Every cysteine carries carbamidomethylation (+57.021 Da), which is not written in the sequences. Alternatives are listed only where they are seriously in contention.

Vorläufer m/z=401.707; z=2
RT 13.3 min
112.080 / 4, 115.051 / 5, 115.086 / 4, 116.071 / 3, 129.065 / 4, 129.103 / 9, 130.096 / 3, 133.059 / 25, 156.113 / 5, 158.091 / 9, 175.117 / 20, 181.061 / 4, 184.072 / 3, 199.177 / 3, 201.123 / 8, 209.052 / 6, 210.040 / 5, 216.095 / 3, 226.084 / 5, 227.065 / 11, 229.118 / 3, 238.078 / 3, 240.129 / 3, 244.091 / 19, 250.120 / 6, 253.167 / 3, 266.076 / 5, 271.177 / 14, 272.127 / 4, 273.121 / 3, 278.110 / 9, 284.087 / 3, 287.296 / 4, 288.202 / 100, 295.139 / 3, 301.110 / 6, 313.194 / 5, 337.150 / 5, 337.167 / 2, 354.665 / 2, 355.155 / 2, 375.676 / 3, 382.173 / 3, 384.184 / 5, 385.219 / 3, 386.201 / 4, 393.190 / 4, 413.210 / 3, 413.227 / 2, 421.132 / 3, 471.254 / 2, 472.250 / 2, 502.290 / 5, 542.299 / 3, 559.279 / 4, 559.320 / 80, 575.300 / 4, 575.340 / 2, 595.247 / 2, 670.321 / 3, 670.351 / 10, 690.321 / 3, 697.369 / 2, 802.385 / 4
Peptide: DQGVDLR
Certainty: 95%
PTMs: none | Formula: C32H55N11O13 | Bonds covered: 4 of 6 | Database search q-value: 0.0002 | Observed mass: 801.399 Da | Order taken from the database: D1-Q2, V4-D5
Ion assignments: 158.091 y1-NH3; 175.117 y1; 201.123 DL-CO internal; 216.095 a2; 226.084 b2-H2O; 227.065 b2-NH3; 229.118 DL internal; 244.091 b2; 271.177 y2-NH3; 273.121 a3; 284.087 b3-NH3; 288.202 y2; 301.110 b3; 382.173 b4-H2O; 385.219 y3-H2O; 386.201 y3-NH3; 393.190 p-NH3^2+; 502.290 y4; 542.299 y5-NH3; 559.320 y5; 670.351 y6-NH3

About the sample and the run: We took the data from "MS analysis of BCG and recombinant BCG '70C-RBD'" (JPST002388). Recorded for this sample: organism: Mycobacterium bovis BCG; medium: Sauton medium; extract: SDS-PAGE gel band, in-gel trypsin digest. The protease here was trypsin. What were the spectra measured on? TripleTOF 5600.